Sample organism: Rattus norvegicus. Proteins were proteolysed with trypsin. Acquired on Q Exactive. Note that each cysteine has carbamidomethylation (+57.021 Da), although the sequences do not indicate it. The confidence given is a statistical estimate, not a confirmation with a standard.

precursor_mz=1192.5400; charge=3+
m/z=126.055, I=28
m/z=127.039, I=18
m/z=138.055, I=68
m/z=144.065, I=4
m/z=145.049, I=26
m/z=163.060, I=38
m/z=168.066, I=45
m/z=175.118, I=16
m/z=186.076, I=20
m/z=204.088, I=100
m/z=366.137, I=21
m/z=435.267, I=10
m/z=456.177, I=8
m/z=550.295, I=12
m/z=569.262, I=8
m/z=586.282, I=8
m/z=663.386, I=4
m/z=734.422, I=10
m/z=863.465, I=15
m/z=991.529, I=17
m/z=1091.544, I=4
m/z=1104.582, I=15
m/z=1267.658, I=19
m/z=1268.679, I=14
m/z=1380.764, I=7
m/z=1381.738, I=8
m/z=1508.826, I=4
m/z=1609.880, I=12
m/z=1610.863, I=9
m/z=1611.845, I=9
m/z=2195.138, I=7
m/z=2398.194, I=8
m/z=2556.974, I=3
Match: TGEAN[+1378.4757]LTQLYLQEALDFIR selected as M+2 (fairly confident, 90%)
Modified residues: an N-glycan of composition HexNAc2Hex6 on N5; Theoretical neutral mass: 3572.6027 Da; Share of listed intensity explained: 72%; Protein: N-acetylgalactosamine-6-sulfatase (Galns, Q32KJ6); Position in protein: 201-219; Species: Rattus norvegicus; Measured neutral mass: 3574.598 Da (M+2 peak)
Assigned peaks: {"HexNAc fragment": 138.055, "HexNAc fragment": 144.065, "HexNAc-2H2O": 168.066, "y1": 175.118, "HexNAc-H2O": 186.076, "HexNAc": 204.088, "HexHexNAc": 366.137, "y3": 435.267, "b5-NH3": 456.177, "y4": 550.295, "b6-NH3": 569.262, "b6": 586.282, "y5": 663.386, "y6": 734.422, "y7": 863.465, "y8": 991.529, "b10": 1091.544, "y10": 1267.658, "y11": 1380.764, "y12": 1508.826, "y13": 1609.880, "Y0": 2195.138, "Y1": 2398.194}